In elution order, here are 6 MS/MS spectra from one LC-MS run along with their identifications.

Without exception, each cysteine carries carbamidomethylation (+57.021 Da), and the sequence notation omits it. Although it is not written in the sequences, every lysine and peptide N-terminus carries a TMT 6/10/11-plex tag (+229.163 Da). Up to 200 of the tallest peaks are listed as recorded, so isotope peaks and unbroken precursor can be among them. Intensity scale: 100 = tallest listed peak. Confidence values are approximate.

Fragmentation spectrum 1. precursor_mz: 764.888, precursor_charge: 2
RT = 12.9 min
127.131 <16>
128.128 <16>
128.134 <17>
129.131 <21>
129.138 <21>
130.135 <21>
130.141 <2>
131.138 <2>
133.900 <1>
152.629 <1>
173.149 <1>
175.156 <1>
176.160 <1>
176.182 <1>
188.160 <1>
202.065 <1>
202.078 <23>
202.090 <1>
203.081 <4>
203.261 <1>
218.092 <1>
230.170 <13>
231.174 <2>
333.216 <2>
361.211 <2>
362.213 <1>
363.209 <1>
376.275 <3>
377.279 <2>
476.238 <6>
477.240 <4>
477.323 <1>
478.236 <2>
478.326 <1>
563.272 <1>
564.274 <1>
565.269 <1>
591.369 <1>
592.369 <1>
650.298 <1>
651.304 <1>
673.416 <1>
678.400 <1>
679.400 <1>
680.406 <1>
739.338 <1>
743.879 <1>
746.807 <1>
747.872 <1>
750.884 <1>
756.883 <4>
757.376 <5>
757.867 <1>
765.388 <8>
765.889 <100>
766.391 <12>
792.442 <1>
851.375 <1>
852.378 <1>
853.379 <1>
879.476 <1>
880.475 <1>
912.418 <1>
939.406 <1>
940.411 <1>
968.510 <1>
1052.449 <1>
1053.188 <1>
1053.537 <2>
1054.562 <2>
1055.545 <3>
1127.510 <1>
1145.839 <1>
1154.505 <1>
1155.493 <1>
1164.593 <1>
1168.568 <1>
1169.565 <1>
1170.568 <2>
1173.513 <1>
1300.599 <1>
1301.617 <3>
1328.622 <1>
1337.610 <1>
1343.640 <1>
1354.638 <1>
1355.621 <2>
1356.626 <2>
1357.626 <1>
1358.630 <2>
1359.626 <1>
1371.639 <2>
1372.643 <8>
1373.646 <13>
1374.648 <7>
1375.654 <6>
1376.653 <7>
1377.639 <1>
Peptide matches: {"MDSSSNSNTK": "near certain, 99%"}
Modified residues: only the fixed ones; Explained intensity: 39%
Identified fragments: 129.131 [reporter], 129.138 [reporter], 130.135 [reporter], 128.134 [reporter], 127.131 [reporter], 128.128 [reporter], 230.170 [tag ion], 476.238 [b2+], 477.240 [b2+ iso1], 376.275 [y1+], 131.138 [reporter], 231.174 [tag ion iso1], 361.211 [b1+], 1053.537 [y8+], 333.216 [a1+], 130.141 [reporter], 377.279 [y1+ iso1], 477.323 [y2+], 1168.568 [y9+], 563.272 [b3+], 1169.565 [y9+ iso1], 678.400 [y4+], 650.298 [b4+], 591.369 [y3+], 1052.449 [b8+], 478.326 [y2+ iso1], 879.476 [y6+], 792.442 [y5+], 362.213 [b1+ iso1], 852.378 [b6+ iso1], 851.375 [b6+]

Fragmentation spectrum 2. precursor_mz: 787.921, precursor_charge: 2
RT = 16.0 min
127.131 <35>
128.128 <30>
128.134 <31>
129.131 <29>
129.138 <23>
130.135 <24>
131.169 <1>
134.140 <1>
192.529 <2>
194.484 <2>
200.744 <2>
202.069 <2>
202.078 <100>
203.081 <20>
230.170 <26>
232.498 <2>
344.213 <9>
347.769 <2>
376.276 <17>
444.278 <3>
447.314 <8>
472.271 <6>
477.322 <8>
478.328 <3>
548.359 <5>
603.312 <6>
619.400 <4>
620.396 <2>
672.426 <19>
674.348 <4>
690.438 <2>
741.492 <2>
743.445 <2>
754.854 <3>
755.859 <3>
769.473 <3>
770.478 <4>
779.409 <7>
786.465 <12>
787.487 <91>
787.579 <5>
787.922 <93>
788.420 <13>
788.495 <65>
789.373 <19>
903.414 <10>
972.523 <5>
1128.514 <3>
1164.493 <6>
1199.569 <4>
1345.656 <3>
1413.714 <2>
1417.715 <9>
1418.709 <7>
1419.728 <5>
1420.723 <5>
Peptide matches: {"NQMADNPQAK": "near certain, 99%"}
Modified residues: only the fixed ones; Explained intensity: 49%; From protein: Aminopeptidase N (EU348_04220, A0A411DJC4)
Identified fragments: 787.922 [precursor++], 127.131 [reporter], 128.134 [reporter], 128.128 [reporter], 129.131 [reporter], 230.170 [tag ion], 130.135 [reporter], 129.138 [reporter], 672.426 [y4+], 376.276 [y1+], 788.420 [precursor++ iso1], 903.414 [b6+], 344.213 [b1+], 447.314 [y2+], 779.409 [precursor-NH3++], 472.271 [b2+], 603.312 [b3+], 972.523 [y7+], 1199.569 [b9+], 674.348 [b4+], 444.278 [a2+]

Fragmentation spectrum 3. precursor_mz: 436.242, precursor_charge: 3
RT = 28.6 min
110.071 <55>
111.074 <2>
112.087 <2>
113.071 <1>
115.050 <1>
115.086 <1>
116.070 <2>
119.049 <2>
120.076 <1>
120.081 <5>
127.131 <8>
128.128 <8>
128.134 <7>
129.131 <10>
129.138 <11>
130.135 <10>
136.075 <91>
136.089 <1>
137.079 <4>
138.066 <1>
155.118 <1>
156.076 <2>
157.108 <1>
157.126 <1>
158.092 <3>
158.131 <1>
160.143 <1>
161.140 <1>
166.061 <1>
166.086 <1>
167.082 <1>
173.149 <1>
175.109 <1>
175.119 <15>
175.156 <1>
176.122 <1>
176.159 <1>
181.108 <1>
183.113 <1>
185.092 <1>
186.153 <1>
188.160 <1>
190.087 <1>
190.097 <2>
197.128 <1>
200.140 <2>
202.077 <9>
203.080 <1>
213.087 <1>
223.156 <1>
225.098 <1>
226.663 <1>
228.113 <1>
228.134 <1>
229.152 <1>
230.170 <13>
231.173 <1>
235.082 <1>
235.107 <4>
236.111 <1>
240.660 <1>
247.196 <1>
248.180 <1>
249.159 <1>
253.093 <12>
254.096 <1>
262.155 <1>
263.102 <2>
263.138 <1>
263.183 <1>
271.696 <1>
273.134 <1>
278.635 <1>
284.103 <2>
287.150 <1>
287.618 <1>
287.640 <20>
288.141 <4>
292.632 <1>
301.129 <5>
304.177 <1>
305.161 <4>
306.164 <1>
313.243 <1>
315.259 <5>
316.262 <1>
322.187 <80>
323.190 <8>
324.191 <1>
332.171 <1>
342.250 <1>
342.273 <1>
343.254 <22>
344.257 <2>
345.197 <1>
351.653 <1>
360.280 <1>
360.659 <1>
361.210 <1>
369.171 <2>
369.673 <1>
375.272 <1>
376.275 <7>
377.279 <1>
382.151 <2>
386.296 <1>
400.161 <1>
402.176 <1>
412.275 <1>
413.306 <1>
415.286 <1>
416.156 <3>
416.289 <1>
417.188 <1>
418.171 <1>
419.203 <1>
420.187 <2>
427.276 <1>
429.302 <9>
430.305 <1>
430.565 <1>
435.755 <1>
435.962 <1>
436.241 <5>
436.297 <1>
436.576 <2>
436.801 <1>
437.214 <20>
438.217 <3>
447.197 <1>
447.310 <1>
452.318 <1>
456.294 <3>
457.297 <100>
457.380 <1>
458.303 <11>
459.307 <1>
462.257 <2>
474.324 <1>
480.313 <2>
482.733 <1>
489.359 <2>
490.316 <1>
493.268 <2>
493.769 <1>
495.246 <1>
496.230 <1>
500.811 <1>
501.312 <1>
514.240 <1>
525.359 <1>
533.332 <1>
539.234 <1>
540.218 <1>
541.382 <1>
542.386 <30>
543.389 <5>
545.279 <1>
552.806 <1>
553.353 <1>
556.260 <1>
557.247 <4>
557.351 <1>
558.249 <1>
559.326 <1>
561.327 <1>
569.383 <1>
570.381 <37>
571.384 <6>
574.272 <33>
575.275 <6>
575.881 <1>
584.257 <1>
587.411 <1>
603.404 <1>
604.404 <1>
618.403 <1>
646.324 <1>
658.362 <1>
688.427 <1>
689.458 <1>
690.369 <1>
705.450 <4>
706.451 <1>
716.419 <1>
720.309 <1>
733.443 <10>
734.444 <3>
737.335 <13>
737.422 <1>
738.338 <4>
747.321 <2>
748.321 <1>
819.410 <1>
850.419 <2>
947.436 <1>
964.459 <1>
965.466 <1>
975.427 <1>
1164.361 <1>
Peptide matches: {"LNIYHDFR": "near certain, 99%"}
Modified residues: only the fixed ones; Explained intensity: 85%; From protein: Insulinase family protein (EU348_11810, A0A411DN86)
Identified fragments: 457.297 [b2+], 136.075 [Y immonium], 322.187 [y2+], 110.071 [H immonium], 570.381 [b3+], 574.272 [y4+], 542.386 [a3+], 343.254 [b1+], 287.640 [y4++], 175.119 [y1+], 737.335 [y5+], 230.170 [tag ion], 253.093 [internal HD], 458.303 [b2+ iso1], 129.138 [reporter], 130.135 [reporter], 733.443 [b4+], 129.131 [reporter], 429.302 [a2+], 128.128 [reporter], 127.131 [reporter], 323.190 [y2+ iso1], 128.134 [reporter], 571.384 [b3+ iso1], 575.275 [y4+ iso1], 543.389 [a3+ iso1], 301.129 [internal YH], 120.081 [F immonium], 436.241 [precursor+++], 315.259 [a1+], 557.247 [y4-NH3+], 137.079 [Y immonium iso1], 235.107 [internal DF-CO], 305.161 [y2-NH3+], 705.450 [a4+], 738.338 [y5+ iso1], 288.141 [y4++ iso1], 158.092 [y1-NH3+], 416.156 [internal YHD], 734.444 [b4+ iso1], 493.268 [b6++], 369.171 [y5++], 420.187 [y3-NH3+], 344.257 [b1+ iso1], 112.087 [R-NH3 immonium], 436.576 [precursor+++ iso1], 200.140 [internal NI-CO], 111.074 [H immonium iso1], 850.419 [y6+], 263.102 [internal DF], 964.459 [y7+], 400.161 [internal HDF], 706.451 [a4+ iso1], 228.134 [internal NI], 231.173 [tag ion iso1], 360.659 [y5-NH3++], 273.134 [internal YH-CO], 430.305 [a2+ iso1], 459.307 [b2+ iso2], 369.673 [y5++ iso1], 558.249 [y4-NH3+ iso1], 720.309 [y5-NH3+], 556.260 [y4-H2O+], 493.769 [b6++ iso1], 254.096 [internal HD iso1], 157.108 [y1-H2O+], 304.177 [y2-H2O+], 716.419 [b4-NH3+], 419.203 [y3-H2O+], 176.122 [y1+ iso1], 316.262 [a1+ iso1], 225.098 [internal HD-CO], 430.565 [precursor-NH3+++], 278.635 [y4-H2O++], 236.111 [internal DF-CO iso1], 553.353 [b3-NH3+], 947.436 [y7-NH3+], 965.466 [y7+ iso1], 306.164 [y2-NH3+ iso1], 324.191 [y2+ iso2], 482.733 [y7++]

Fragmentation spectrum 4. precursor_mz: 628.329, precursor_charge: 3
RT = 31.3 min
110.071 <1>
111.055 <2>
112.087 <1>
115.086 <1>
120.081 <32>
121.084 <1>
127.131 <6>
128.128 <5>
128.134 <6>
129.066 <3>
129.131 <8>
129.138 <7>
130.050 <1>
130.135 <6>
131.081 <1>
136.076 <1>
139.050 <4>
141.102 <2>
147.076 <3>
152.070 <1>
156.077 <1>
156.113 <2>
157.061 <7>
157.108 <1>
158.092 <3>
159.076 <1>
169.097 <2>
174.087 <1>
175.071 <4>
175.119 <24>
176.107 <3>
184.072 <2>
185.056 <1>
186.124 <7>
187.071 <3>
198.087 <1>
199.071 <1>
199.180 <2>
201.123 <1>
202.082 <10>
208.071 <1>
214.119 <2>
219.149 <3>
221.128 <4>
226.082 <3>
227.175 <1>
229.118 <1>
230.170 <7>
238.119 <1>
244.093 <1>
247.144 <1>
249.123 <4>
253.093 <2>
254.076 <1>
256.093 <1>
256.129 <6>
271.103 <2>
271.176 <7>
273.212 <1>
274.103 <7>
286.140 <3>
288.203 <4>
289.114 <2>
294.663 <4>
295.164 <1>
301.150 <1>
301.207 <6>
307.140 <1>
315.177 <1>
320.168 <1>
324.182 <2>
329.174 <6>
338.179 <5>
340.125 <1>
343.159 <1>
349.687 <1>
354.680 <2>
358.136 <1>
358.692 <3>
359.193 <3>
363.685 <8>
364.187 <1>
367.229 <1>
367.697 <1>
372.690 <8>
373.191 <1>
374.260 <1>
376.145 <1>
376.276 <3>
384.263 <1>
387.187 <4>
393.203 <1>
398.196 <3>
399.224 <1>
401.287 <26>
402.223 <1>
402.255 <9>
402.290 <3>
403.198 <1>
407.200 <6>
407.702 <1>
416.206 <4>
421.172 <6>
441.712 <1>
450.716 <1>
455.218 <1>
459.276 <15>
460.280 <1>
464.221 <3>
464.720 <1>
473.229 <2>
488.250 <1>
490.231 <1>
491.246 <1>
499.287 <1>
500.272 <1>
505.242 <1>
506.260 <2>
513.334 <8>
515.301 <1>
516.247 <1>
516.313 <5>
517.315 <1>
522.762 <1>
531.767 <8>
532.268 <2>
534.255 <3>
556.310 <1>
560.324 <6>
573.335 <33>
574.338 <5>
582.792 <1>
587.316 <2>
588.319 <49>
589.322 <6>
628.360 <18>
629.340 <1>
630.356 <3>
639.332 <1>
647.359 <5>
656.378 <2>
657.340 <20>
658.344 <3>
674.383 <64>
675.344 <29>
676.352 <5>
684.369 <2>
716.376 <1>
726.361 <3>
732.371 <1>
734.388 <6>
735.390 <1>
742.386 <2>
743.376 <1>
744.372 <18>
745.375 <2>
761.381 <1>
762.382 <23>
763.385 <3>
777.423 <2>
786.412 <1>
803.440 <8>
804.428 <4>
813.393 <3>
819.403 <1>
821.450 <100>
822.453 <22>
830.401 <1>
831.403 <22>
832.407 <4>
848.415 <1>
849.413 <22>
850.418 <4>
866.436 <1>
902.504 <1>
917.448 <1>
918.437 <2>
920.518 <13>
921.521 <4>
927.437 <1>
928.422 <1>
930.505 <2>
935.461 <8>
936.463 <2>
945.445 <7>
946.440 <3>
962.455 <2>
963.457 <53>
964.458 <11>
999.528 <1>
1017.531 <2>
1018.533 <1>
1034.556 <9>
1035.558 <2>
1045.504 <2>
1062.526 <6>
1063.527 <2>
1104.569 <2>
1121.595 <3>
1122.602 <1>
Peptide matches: {"ATGESSSNVFTGDIIR": "near certain, 99%"}
Modified residues: only the fixed ones; Explained intensity: 80%; From protein: Uncharacterized protein (EU348_15510, A0A411DQB8)
Identified fragments: 821.450 [y7+], 674.383 [y6+], 963.457 [b8+], 588.319 [b4+], 573.335 [y5+], 120.081 [F immonium], 675.344 [b5+], 401.287 [y3+], 175.119 [y1+], 762.382 [b6+], 831.403 [b7-H2O+], 849.413 [b7+], 822.453 [y7+ iso1], 657.340 [b5-H2O+], 744.372 [b6-H2O+], 459.276 [b3+], 920.518 [y8+], 964.458 [b8+ iso1], 202.082 [internal SN], 1034.556 [y9+], 402.255 [b2+], 935.461 [a8+], 803.440 [y7-H2O+], 129.131 [reporter], 945.445 [b8-H2O+], 271.176 [y2-NH3+], 129.138 [reporter], 230.170 [tag ion], 274.103 [internal GES], 157.061 [internal SS-H2O], 186.124 [internal NV-CO], 560.324 [a4+], 301.207 [b1+], 589.322 [b4+ iso1], 128.134 [reporter], 127.131 [reporter], 1062.526 [b9+], 734.388 [a6+], 130.135 [reporter], 421.172 [internal FTGD], 516.313 [y4+], 647.359 [a5+], 676.352 [b5+ iso1], 128.128 [reporter], 574.338 [y5+ iso1], 249.123 [internal FT], 288.203 [y2+], 175.071 [internal SS], 804.428 [y7-NH3+], 832.407 [b7-H2O+ iso1], 921.521 [y8+ iso1], 221.128 [internal FT-CO], 387.187 [internal TGDI], 850.418 [b7+ iso1], 763.385 [b6+ iso1], 658.344 [b5-H2O+ iso1], 158.092 [y1-NH3+], 402.290 [y3+ iso1], 147.076 [internal SS-CO], 219.149 [internal VF-CO], 286.140 [internal GDI], 1121.595 [y10+], 187.071 [internal GE], 1017.531 [y9-NH3+], 1035.558 [y9+ iso1], 214.119 [internal NV], 1104.569 [y10-NH3+], 745.375 [b6-H2O+ iso1], 184.072 [internal SN-H2O], 199.180 [internal II-CO], 271.103 [internal SSN-H2O], 656.378 [y6-H2O+], 289.114 [internal SSN], 936.463 [a8+ iso1], 1045.504 [b9-NH3+], 1063.527 [b9+ iso1], 384.263 [y3-NH3+], 273.212 [a1+], 639.332 [y12-H2O++], 256.093 [internal GES-H2O], 301.150 [internal SNV], 227.175 [internal II], 174.087 [internal SN-CO], 460.280 [b3+ iso1], 902.504 [y8-H2O+], 499.287 [y4-NH3+], 402.223 [y7-H2O++], 159.076 [internal TG], 121.084 [F immonium iso1], 556.310 [y5-NH3+], 247.144 [internal VF], 131.081 [internal TG-CO], 1018.533 [y9-NH3+ iso1], 112.087 [R-NH3 immonium], 374.260 [a2+], 1122.602 [y10+ iso1], 376.145 [internal SSSN], 517.315 [y4+ iso1], 201.123 [internal DI-CO], 229.118 [internal DI], 157.108 [y1-H2O+], 399.224 [internal GDII], 735.390 [a6+ iso1]

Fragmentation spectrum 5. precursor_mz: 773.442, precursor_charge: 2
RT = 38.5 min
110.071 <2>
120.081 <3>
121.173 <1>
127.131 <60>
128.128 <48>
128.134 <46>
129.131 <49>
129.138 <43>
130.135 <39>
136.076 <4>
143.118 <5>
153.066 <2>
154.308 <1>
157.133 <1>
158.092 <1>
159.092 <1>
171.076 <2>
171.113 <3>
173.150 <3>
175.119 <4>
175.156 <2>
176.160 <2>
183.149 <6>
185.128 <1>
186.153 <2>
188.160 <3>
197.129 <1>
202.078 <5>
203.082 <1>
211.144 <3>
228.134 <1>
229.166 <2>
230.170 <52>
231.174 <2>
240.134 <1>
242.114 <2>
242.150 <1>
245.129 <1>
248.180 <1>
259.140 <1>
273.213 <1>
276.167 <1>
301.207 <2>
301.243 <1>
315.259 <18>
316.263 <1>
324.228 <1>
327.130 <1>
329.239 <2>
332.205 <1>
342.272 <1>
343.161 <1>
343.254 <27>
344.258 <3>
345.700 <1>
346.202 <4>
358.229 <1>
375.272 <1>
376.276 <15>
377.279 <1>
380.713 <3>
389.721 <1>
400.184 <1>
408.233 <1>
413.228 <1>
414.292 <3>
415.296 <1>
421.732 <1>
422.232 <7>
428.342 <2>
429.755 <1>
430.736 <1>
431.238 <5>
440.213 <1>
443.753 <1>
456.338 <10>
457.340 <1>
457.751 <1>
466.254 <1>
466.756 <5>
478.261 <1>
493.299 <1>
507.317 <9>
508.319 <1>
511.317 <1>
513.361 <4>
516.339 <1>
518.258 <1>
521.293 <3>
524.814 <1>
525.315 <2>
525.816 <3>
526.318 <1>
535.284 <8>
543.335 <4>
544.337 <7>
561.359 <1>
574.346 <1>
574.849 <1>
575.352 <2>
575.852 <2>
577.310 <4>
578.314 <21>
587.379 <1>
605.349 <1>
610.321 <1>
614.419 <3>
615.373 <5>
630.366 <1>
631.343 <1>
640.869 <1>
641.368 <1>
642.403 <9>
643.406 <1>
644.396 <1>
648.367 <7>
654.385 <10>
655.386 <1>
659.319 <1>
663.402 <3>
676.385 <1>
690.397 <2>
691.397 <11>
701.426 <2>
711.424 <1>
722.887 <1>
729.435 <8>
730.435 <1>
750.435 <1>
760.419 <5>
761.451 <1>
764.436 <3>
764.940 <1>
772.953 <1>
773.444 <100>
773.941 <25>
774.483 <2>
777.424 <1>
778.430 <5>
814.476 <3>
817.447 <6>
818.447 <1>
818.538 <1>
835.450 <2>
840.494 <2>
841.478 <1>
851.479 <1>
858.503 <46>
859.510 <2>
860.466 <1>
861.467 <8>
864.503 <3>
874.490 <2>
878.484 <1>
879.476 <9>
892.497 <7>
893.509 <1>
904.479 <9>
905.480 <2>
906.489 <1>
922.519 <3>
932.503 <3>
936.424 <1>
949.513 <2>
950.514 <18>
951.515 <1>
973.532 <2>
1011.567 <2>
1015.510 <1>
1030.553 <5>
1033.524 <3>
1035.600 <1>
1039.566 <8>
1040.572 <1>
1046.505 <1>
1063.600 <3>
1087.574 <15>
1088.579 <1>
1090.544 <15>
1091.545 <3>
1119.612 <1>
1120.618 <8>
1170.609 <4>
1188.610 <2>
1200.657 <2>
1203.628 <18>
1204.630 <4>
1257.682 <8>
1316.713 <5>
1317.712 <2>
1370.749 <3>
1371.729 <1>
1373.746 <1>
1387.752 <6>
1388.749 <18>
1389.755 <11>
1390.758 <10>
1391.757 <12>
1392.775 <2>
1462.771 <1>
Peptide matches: {"IIGESYFMK": "near certain, 99%"}
Modified residues: only the fixed ones; Explained intensity: 60%
Identified fragments: 773.444 [precursor++], 127.131 [reporter], 230.170 [tag ion], 129.131 [reporter], 128.128 [reporter], 128.134 [reporter], 129.138 [reporter], 130.135 [reporter], 343.254 [b1+], 773.941 [precursor++ iso1], 315.259 [a1+], 1203.628 [y8+], 376.276 [y1+], 1090.544 [y7+], 456.338 [b2+], 654.385 [y3+], 642.403 [b4+], 507.317 [y2+], 904.479 [y5+], 1039.566 [b7+], 729.435 [b5+], 892.497 [b6+], 817.447 [y4+], 136.076 [Y immonium], 1204.630 [y8+ iso1], 513.361 [b3+], 1170.609 [b8+], 1091.545 [y7+ iso1], 764.436 [precursor-H2O++], 344.258 [b1+ iso1], 120.081 [F immonium], 1033.524 [y6+], 864.503 [a6+], 874.490 [b6-H2O+], 905.480 [y5+ iso1], 428.342 [a2+], 231.174 [tag ion iso1], 1011.567 [a7+], 316.263 [a1+ iso1], 1040.572 [b7+ iso1], 655.386 [y3+ iso1], 764.940 [precursor-H2O++ iso1], 377.279 [y1+ iso1], 711.424 [b5-H2O+], 730.435 [b5+ iso1], 643.406 [b4+ iso1], 457.340 [b2+ iso1], 1015.510 [y6-H2O+], 508.319 [y2+ iso1], 906.489 [y5+ iso2], 818.447 [y4+ iso1]

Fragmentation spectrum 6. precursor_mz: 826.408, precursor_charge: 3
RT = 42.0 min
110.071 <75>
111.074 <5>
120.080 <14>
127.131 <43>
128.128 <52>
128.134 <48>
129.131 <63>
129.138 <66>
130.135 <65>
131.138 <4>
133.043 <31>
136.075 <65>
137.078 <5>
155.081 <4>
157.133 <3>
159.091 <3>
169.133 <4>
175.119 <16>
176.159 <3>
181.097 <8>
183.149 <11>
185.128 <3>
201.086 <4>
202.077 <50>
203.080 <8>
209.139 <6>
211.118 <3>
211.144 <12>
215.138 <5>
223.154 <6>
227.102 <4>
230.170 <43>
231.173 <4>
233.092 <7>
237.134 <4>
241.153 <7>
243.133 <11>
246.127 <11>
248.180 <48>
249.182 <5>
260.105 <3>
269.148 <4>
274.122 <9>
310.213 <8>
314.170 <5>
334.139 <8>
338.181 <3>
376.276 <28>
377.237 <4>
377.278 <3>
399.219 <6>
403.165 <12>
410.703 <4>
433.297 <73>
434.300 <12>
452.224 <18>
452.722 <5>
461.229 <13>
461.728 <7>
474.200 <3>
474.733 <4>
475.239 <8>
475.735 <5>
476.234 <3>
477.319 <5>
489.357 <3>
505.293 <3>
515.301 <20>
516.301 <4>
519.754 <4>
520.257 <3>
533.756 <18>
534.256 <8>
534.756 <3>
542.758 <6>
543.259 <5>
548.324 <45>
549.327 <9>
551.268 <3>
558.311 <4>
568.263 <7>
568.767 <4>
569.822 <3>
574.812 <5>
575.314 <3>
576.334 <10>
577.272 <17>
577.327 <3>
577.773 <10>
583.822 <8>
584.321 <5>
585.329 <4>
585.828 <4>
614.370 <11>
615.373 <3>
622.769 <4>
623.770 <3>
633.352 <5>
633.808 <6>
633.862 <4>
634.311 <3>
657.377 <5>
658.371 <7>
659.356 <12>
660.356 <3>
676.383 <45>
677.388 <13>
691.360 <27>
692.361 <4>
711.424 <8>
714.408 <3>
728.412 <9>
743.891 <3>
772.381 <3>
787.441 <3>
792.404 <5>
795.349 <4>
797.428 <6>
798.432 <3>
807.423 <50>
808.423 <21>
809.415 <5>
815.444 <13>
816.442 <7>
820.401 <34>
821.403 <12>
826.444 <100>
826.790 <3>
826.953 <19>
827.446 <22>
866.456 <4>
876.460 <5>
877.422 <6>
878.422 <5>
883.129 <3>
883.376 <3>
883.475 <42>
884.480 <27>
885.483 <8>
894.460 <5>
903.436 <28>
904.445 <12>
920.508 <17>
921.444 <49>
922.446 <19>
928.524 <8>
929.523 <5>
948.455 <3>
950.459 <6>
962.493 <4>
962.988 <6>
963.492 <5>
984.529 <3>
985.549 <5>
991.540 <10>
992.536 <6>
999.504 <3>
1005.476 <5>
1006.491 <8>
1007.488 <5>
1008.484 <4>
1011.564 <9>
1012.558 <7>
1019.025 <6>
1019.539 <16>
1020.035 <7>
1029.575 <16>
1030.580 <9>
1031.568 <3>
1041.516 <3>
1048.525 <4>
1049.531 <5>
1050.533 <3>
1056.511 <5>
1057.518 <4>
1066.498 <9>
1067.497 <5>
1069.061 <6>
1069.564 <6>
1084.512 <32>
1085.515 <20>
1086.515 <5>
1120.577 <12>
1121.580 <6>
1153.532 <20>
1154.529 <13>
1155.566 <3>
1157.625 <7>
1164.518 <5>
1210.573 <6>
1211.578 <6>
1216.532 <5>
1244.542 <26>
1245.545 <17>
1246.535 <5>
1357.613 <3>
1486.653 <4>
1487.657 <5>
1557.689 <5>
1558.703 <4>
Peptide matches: {"FAGADETYCIEALMQDGK": "near certain, 99%"}
Modified residues: only the fixed ones; Explained intensity: 53%
Identified fragments: 433.297 [y2+], 129.138 [reporter], 136.075 [Y immonium], 130.135 [reporter], 129.131 [reporter], 128.128 [reporter], 807.423 [y5+], 921.444 [b7+], 128.134 [reporter], 548.324 [y3+], 676.383 [y4+], 127.131 [reporter], 230.170 [tag ion], 820.401 [b6+], 1084.512 [b8+], 133.043 [C(cam) immonium], 903.436 [b7-H2O+], 376.276 [y1+], 691.360 [b5+], 1244.542 [b9+], 808.423 [y5+ iso1], 1085.515 [b8+ iso1], 922.446 [b7+ iso1], 1245.545 [b9+ iso1], 920.508 [y6+], 120.080 [F immonium], 677.388 [y4+ iso1], 1120.577 [y8+], 403.165 [internal CIE], 904.445 [b7-H2O+ iso1], 659.356 [y4-NH3+], 434.300 [y2+ iso1], 821.403 [b6+ iso1], 243.133 [internal IE], 246.127 [internal CI-CO], 576.334 [b4+], 991.540 [y7+], 1066.498 [b8-H2O+], 549.327 [y3+ iso1], 274.122 [internal CI], 658.371 [y4-H2O+], 992.536 [y7+ iso1], 1121.580 [y8+ iso1], 1067.497 [b8-H2O+ iso1], 1056.511 [a8+], 215.138 [internal IE-CO], 314.170 [internal IEA], 1557.689 [b12+], 792.404 [a6+], 1086.515 [b8+ iso2], 137.078 [Y immonium iso1], 1487.657 [b11+ iso1], 131.138 [reporter], 1486.653 [b11+], 201.086 [internal EA], 692.361 [b5+ iso1], 231.173 [tag ion iso1], 1558.703 [b12+ iso1], 377.237 [b1+], 1057.518 [a8+ iso1], 1357.613 [b10+], 260.105 [internal MQ], 377.278 [y1+ iso1], 660.356 [y4-NH3+ iso1], 505.293 [b3+], 185.128 [internal AL], 474.200 [internal CIEA], 157.133 [internal AL-CO]

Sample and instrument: The sample was taken from Chryseobacterium sp. P567. Experimental condition: strain: WX1; material: cells; time: 24 h; medium: doxycycline degradation medium. Proteins were digested with trypsin. MS2 spectra: HCD, acquired on Orbitrap Exploris 480.